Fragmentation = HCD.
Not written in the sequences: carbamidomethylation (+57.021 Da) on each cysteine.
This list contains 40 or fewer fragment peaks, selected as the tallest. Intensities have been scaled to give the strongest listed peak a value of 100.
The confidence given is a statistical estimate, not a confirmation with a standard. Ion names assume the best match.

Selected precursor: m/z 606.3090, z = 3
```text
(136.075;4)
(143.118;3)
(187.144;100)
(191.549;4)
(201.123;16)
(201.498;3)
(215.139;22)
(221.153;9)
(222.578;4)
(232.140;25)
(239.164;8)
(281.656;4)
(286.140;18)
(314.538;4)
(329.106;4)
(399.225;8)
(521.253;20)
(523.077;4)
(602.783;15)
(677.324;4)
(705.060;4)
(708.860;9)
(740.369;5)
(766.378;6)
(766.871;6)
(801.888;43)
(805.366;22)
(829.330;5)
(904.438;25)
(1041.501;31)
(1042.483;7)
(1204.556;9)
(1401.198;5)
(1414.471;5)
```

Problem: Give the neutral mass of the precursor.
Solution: 1815.905 Da, i.e. (m/z − 1.00728) × 3.

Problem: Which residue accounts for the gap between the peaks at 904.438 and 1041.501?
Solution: Peak-to-peak difference 137.063; matches histidine (H), residue mass 137.059.

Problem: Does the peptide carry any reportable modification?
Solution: No modifications to list.

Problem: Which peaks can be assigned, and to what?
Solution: {"187.144": "a2", "801.888": "y14(2+)", "1041.501": "y9", "904.438": "y8", "232.140": "y2", "805.366": "y7", "215.139": "b2", "521.253": "y9(2+)", "286.140": "int. ADV", "602.783": "y10(2+)", "708.860": "y12(2+)", "1204.556": "y10", "399.225": "int. LADV", "766.378": "y13(2+)", "136.075": "immonium Y"}

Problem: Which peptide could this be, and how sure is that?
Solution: TLADVLYHVETEVDGR, 0.99